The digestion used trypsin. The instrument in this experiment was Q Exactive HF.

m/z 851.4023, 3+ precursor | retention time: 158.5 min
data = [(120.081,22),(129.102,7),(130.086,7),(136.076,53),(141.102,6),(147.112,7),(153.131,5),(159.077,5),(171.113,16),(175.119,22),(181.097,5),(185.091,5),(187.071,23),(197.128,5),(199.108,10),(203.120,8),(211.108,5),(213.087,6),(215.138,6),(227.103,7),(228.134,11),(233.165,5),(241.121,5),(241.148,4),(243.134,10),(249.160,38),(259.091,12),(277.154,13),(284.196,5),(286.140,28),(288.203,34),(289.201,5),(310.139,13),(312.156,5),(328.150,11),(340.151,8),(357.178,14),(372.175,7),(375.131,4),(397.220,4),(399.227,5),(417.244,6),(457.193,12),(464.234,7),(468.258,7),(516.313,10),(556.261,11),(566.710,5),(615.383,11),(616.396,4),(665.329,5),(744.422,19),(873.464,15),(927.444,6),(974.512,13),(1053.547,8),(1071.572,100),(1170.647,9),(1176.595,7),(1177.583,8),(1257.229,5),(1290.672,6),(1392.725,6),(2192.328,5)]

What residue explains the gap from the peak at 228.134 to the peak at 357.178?
Peak-to-peak difference 129.044; matches glutamate (E), residue mass 129.043.

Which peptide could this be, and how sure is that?
LNEMEDSFGEVMVPTEEVVEIR (confidence 99%)

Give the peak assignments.
y9: 1071.572
y2: 288.203
int(GEV): 286.140
int(GE): 187.071
imm(F): 120.081
y1: 175.119
y6: 744.422
int(PT-CO): 171.113
y7: 873.464
b3: 357.178
y8: 974.512
int(PTE-H2O): 310.139
int(EE): 259.091
int(PTEE): 457.193
y5: 615.383
int(PTE): 328.150
int(PTEEV): 556.261
b2: 228.134
int(EI): 243.134
int(PT): 199.108
y4: 516.313
y10: 1170.647
b3-NH3: 340.151
y9-H2O: 1053.547
y3: 417.244
int(EI-CO): 215.138
int(PT-H2O): 181.097
b2-NH3: 211.108
int(VP): 197.128
y3-H2O: 399.227
int(GE-CO): 159.077
int(NEM): 375.131